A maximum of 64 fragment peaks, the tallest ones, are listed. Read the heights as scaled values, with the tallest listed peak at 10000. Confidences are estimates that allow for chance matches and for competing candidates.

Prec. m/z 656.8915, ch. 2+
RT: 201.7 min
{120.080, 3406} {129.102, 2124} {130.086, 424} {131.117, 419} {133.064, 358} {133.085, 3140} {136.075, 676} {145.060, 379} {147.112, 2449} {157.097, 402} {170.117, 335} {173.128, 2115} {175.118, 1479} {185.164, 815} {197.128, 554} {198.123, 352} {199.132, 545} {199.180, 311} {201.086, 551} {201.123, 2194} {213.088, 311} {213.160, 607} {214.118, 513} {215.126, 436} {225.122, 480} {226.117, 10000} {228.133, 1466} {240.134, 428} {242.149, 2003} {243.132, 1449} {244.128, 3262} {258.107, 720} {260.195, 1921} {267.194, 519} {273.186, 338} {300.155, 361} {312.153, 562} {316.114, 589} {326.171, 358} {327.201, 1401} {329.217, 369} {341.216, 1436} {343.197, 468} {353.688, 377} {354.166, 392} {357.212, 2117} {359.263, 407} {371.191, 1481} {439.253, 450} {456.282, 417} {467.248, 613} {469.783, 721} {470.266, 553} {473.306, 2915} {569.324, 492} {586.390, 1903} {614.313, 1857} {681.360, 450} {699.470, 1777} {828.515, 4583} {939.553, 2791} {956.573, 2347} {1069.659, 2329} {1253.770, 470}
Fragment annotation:
mz,ion
129.102,y1-H2O
130.086,y1-NH3
145.060,b1
147.112,y1
185.164,internal VL-CO
213.160,internal VL
214.118,internal NV
225.122,internal EL-H2O
226.117,b2-H2O
228.133,internal IN
242.149,internal LQ
243.132,internal EL
244.128,b2
258.107,internal QE
260.195,y2
327.201,internal INV
329.217,a3
341.216,internal VLQ
357.212,b3
359.263,y3
371.191,internal LQE
456.282,y4-NH3
469.783,y8-H2O(2+)
473.306,y4
586.390,y5
614.313,b5
699.470,y6
828.515,y7
939.553,y8-NH3
956.573,y8
1069.659,y9
Proposed peptide: (+43.01)-TVLQELINVLK (0.99)
Modified residues: carbamylation on the N-terminus
Chemical formula: C59H105N15O18
Intensity explained: 70%
Protein's organism: Homo sapiens
Observed mass: 1311.768 Da
Order not shown by the fragments: none

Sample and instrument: Taxonomy: Homo sapiens. Sample details: run type: fraction series; strain: HEK293; material: cells; dose: 1 mg peptide; fraction: 01. Digestion protease: trypsin. Fragmentation was carried out by HCD.